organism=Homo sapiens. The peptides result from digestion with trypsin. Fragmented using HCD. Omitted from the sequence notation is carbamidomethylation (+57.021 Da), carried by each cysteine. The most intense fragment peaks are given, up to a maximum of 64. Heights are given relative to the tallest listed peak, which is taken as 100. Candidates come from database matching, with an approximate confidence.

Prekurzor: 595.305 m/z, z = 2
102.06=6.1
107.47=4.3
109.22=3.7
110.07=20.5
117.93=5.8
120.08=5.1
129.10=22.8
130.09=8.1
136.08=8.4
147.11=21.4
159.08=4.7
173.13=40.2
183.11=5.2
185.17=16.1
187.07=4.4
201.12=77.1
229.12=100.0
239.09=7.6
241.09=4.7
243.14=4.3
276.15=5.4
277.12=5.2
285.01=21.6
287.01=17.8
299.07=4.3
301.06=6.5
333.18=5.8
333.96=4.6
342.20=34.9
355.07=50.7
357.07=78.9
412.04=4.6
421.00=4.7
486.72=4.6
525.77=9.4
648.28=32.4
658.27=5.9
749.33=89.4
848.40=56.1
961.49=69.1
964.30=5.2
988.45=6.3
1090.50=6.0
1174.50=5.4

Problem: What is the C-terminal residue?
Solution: Lysine (K)

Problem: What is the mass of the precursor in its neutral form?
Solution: 1188.595 Da. Working: subtract the proton mass 1.00728 from the m/z, then multiply by 2.

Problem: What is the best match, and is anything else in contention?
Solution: VELVTGEEGEK
Conf.: confident, 99%
Close rivals: nothing close

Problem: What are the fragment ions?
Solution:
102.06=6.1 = immonium E
107.47=4.3 = n/a
109.22=3.7 = n/a
110.07=20.5 = n/a
117.93=5.8 = n/a
120.08=5.1 = n/a
129.10=22.8 = y1-H2O
130.09=8.1 = y1-NH3
136.08=8.4 = n/a
147.11=21.4 = y1
159.08=4.7 = internal TG
173.13=40.2 = n/a
183.11=5.2 = n/a
185.17=16.1 = n/a
187.07=4.4 = internal GE
201.12=77.1 = a2
229.12=100.0 = b2
239.09=7.6 = n/a
241.09=4.7 = n/a
243.14=4.3 = internal EL
276.15=5.4 = y2
277.12=5.2 = n/a
285.01=21.6 = n/a
287.01=17.8 = n/a
299.07=4.3 = n/a
301.06=6.5 = n/a
333.18=5.8 = y3
333.96=4.6 = n/a
342.20=34.9 = b3
355.07=50.7 = n/a
357.07=78.9 = n/a
412.04=4.6 = n/a
421.00=4.7 = n/a
486.72=4.6 = n/a
525.77=9.4 = n/a
648.28=32.4 = y6
658.27=5.9 = n/a
749.33=89.4 = y7
848.40=56.1 = y8
961.49=69.1 = y9
964.30=5.2 = n/a
988.45=6.3 = n/a
1090.50=6.0 = n/a
1174.50=5.4 = n/a

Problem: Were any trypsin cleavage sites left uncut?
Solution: None were missed.

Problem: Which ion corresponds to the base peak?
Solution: That peak, m/z 229.12, is b2: the first 2 residues (VE), charge 1+.